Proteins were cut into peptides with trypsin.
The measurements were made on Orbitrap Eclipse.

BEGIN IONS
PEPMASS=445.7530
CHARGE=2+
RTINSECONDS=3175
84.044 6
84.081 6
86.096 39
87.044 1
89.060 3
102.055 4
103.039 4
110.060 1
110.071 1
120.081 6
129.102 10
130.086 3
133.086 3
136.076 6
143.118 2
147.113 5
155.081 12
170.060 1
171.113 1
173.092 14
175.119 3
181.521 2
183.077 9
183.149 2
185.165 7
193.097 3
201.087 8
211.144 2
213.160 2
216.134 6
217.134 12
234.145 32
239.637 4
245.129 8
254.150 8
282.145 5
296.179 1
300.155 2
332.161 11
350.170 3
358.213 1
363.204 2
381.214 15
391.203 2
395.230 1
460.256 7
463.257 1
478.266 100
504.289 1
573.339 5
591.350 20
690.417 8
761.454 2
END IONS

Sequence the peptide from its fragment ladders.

In neutral form, the 2+ precursor at m/z 445.7530 has a mass of 889.491 Da.

From a start of water plus a proton (19.018), the y ions read from the C-terminal end:
y1 147.113: +128.095 = K
y2 234.145: +87.032 = S
y3 381.214: +147.069 = F
y4 478.266: +97.052 = P
y5 591.350: +113.084 = L/I
y6 690.417: +99.067 = V
y7 761.454: +71.037 = A
The last y ion falls 129.04 short of MH+, which corresponds to E

Starting from a proton (1.007), the b series reads from the N-terminus:
b2 201.087: +200.080 = possibly A + E
b3 300.155: +99.068 = V

The matched peptide is EAVLPFSK, calculated mass 889.491 Da. The ladders do not distinguish L from I.

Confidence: 99%
Marked peaks:
147.113 → y1
234.145 → y2
381.214 → y3
478.266 → y4
239.637 → y4^2
591.350 → y5
296.179 → y5^2
690.417 → y6
761.454 → y7
201.087 → b2
300.155 → b3
129.102 → y1-18
130.086 → y1-17
216.134 → y2-18
363.204 → y3-18
460.256 → y4-18
573.339 → y5-18
183.077 → b2-18
282.145 → b3-18
395.230 → b4-18
102.055 → a1
173.092 → a2
143.118 → internal AV-28
171.113 → internal AV
183.149 → internal LP-28
185.165 → internal VL-28
211.144 → internal LP
213.160 → internal VL
217.134 → internal PF-28
245.129 → internal PF
332.161 → internal PFS
358.213 → internal LPF
84.044 → imm E-18
84.081 → imm K-17
86.096 → imm L/I
120.081 → imm F